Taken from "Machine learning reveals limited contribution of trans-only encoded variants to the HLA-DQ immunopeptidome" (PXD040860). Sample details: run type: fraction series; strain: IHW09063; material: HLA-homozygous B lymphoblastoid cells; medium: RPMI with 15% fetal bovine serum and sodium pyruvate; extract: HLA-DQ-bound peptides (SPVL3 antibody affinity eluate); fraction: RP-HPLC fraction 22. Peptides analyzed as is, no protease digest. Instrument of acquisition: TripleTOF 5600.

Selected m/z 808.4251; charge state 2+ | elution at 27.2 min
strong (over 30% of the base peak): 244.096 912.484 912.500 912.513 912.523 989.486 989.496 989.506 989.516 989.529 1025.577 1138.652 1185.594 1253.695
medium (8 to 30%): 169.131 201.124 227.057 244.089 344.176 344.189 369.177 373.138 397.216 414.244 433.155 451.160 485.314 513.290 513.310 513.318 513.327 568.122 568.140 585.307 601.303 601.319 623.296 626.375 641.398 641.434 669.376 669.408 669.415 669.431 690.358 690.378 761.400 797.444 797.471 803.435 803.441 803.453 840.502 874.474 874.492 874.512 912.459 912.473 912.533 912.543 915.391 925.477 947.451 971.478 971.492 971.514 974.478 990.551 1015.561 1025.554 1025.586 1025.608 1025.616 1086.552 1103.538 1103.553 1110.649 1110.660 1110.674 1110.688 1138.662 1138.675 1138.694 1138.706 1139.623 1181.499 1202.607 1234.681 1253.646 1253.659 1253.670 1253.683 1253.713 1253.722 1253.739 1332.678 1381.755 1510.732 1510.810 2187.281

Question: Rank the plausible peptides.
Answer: SGRIVGVQDLLDQES, 0.99

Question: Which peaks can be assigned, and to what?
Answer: 397.22 -> b4-NH3, 414.24 -> b4, 513.29 -> b10++, 513.32 -> b5, 669.41 -> b7, 797.47 -> b8, 912.48 -> b9, 947.45 -> y8, 1025.58 -> b10, 1103.54 -> y10, 1110.67 -> a11, 1138.66 -> b11, 1185.59 -> y11-NH3, 1202.61 -> y11, 1253.68 -> b12, 1381.76 -> b13, 1510.81 -> b14